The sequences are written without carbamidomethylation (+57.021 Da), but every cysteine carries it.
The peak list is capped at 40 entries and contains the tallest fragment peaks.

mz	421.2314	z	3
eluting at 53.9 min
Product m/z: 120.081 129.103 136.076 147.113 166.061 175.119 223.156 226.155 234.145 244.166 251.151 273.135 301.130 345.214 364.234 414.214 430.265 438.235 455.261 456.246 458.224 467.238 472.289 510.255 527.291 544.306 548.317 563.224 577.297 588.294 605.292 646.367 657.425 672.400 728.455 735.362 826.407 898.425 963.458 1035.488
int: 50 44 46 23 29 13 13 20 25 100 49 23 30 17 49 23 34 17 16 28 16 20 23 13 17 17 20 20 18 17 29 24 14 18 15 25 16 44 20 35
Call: KVN[+0.9840]DFINPVSK
Estimated confidence: 0.95
Molecular formula: C57H92N14O18 | Bond coverage: 6 of 10 | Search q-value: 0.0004 | Measured neutral mass: 1260.672 Da | Order not fixed by the main ion series: K1-D4, P8-V9
Ions assigned:
120.081	Imm-F
129.103	y1-H2O
147.113	y1
234.145	y2
430.265	y4
458.224	b4
544.306	y5
577.297	a5
605.292	b5

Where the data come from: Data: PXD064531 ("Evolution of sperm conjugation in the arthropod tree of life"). Conditions of this sample: organism: Cuerna striata; material: spermatostyles (pooled from several males); extract: SDS-PAGE gel slice, in-gel tryptic digest; fraction: gel slice 3. The proteins were cleaved with trypsin. The peptides were measured on Orbitrap Fusion Lumos.